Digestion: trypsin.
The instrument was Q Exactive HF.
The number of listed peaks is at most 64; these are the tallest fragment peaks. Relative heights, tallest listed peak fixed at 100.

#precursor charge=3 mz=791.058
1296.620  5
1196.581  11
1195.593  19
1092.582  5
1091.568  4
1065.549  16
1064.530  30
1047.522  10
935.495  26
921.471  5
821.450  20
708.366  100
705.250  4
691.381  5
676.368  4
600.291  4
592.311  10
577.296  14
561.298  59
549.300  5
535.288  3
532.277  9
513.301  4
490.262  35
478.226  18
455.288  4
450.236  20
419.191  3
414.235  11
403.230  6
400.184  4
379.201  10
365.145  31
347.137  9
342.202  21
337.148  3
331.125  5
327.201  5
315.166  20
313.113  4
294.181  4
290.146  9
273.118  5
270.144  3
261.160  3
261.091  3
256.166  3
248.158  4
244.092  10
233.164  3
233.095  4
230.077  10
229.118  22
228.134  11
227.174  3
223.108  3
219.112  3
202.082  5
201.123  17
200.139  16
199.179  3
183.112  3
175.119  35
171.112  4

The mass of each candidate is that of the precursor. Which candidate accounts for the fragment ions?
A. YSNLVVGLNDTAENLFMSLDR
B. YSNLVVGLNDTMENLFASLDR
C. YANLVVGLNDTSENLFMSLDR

B

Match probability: 99%
Interpreted peaks:
171.112,internal GL
175.119,y1
183.112,internal SL-H2O
200.139,internal NL-CO
201.123,internal SL
202.082,internal SN
219.112,internal FA
223.108,a2
228.134,internal NL
230.077,internal ND
233.095,b2-H2O
233.164,internal LF-CO
244.092,internal EN
256.166,internal VVG
261.091,internal ME
261.160,internal LF
273.118,y2-NH3
290.146,y2
313.113,internal NDT-H2O
315.166,internal SNL
327.201,internal NLV
331.125,internal NDT
337.148,a3
347.137,b3-H2O
365.145,b3
400.184,internal GLND
403.230,y3
414.235,internal SNLV
450.236,a4
478.226,b4
490.262,y4
549.300,a5
561.298,y5
577.296,b5
676.368,b6
708.366,y6
821.450,y7
935.495,y8
1064.530,y9
1296.620,y11
Probable second peptide in the scan: DILLLDVAPLTLGIETVGGVMTK [z=3] - b2 229.118, y2 248.158, b3 342.202, y3 379.201, b4 455.288, y5 535.288, y6 592.311, y7 691.381, y9 921.471, y11 1091.568